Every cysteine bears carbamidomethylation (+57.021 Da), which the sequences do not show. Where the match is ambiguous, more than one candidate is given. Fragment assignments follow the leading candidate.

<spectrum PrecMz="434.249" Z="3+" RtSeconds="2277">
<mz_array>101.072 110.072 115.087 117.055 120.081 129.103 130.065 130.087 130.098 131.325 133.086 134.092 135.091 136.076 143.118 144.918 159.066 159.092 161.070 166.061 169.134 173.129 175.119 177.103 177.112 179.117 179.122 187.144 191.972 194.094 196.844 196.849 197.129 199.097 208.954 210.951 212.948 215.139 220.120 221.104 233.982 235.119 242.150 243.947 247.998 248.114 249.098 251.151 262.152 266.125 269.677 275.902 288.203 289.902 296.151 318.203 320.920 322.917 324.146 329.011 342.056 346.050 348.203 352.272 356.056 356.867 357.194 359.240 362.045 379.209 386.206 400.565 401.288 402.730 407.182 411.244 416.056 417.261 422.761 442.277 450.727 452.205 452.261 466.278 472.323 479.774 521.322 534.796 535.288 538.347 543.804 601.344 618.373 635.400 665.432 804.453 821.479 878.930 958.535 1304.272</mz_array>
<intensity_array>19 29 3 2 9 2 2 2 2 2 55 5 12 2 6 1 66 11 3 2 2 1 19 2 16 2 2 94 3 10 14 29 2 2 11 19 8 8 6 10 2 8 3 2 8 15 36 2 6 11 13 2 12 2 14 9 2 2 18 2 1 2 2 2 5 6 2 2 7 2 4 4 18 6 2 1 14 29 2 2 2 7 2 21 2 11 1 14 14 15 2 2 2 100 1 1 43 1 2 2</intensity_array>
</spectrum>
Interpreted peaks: 175.119 y1 +R | 288.203 y2 +L | 401.288 y3 +I | 538.347 y4 +H | 269.677 y4++ | 635.400 y5 +P | 318.203 y5++ | 821.479 y6 +W | 411.244 y6++ | 958.535 y7 +H | 479.774 y7++ | 543.804 y8++ +Q | 400.565 y9+++ +L | 215.139 b2 +TL | 450.727 b7++ | 521.322 y4-NH3 | 618.373 y5-NH3 | 804.453 y6-NH3 | 402.730 y6-NH3++ | 535.288 y8-NH3++ | 197.129 b2-H2O | 187.144 a2 | 235.119 int PH | 242.150 int LQ | 251.151 int HI | 266.125 int QH | 296.151 int HW-CO | 324.146 int HW | 348.203 int PHI | 379.209 int LQH | 452.205 int QHW | 101.072 imm Q | 110.072 imm H | 159.092 imm W
Match: TLQHWPHILR
Conf.: 50%
Alternatives: TLQHWPHIIR - 50%
Precursor neutral mass: 1299.725 Da

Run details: Species: Homo sapiens. Protein digestion was performed with trypsin. MS2 fragmentation method: HCD.